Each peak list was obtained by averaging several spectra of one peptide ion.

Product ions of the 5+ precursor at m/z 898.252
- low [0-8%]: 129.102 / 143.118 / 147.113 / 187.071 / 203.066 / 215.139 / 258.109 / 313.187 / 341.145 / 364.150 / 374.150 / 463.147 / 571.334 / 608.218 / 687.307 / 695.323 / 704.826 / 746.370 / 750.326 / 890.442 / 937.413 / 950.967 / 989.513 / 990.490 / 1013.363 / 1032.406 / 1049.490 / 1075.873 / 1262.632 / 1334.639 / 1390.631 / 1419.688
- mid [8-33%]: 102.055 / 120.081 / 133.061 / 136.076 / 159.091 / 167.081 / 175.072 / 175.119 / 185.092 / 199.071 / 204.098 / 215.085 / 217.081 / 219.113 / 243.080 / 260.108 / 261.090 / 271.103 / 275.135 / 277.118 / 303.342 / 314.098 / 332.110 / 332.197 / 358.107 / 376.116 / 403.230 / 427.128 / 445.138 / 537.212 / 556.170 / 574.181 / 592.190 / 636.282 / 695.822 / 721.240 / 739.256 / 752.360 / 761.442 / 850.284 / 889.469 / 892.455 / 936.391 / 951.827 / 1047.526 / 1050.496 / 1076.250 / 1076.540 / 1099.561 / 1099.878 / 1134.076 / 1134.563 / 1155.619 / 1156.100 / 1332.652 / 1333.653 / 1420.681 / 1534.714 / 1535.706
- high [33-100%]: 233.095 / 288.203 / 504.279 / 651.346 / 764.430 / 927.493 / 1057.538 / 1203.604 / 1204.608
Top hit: FALLGWVGAEM(ox)ASGLDPFWRPDVVHAHDWHAGLAPAYLAAR (uncertain, 60%) / another sequence or form (uncertain, 40%)
Identified fragments: 102.055 = imm. E, 120.081 = imm. F, 136.076 = imm. Y, 159.091 = imm. W, 175.119 = y1, 219.113 = b2, 332.197 = b3, 761.442 = y7, 951.827 = y25(3+), 1075.873 = y29(3+), 1076.540 = y20-H2O(2+), 1099.561 = y30(3+), 1099.878 = y30(3+) iso1, 1134.076 = y21(2+), 1134.563 = y21(2+) iso1, 1203.604 = y22-NH3(2+), 1262.632 = b12

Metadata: Sample species: Escherichia coli. Fragment ions were generated by HCD.